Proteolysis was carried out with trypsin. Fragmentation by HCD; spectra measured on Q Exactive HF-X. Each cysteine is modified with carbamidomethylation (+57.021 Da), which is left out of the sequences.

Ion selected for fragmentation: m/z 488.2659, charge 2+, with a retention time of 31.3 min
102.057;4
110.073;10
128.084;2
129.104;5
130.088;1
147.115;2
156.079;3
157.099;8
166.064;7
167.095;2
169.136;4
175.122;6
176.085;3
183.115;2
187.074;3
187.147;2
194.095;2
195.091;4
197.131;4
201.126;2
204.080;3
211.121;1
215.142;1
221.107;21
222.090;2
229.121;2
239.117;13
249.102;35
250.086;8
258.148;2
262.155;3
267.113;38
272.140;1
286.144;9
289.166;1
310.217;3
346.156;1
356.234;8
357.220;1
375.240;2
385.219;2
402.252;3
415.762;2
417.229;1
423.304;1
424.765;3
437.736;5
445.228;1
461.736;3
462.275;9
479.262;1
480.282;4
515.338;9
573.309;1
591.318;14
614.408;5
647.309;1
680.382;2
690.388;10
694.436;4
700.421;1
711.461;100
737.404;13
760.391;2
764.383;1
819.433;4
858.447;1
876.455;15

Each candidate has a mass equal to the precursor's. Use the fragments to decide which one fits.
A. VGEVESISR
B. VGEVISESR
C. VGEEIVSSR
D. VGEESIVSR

The answer is VGEVESISR, option A.

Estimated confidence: confident
Ion assignments: 102.06 (immonium E); 129.10 (a2); 157.10 (b2); 175.12 (y1); 258.15 (a3); 262.16 (y2); 286.14 (b3); 375.24 (y3); 462.28 (y4); 479.26 (precursor-H2O^2); 573.31 (y5-H2O); 591.32 (y5); 690.39 (y6); 819.43 (y7); 858.45 (y8-H2O); 876.46 (y8)